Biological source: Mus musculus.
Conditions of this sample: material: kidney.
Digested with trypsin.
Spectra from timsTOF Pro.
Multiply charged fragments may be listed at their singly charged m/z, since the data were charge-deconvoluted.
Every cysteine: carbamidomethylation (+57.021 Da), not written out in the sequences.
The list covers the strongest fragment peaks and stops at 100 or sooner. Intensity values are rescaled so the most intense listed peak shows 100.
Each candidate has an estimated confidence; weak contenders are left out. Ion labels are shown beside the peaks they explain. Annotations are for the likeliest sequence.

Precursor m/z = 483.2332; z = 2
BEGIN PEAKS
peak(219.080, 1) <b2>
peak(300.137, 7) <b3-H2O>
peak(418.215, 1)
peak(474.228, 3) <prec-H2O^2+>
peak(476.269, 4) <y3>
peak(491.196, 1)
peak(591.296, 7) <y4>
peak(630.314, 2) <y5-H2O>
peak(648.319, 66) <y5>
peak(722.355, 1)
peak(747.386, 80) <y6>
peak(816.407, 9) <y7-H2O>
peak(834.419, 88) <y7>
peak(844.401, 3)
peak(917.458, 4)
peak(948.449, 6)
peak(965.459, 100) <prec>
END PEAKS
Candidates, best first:
1. MSVGDK[hydroxyisobutyryl]DK: 0.90
Modifications: hydroxyisobutyrylation on K6; Intensity explained: 96%; Bond coverage: 5 of 7; Protein match: Quinone oxidoreductase (Cryz, P47199); Location: 211-218; Neutral mass: 964.452 Da; Residues the ladder does not order: K6-K8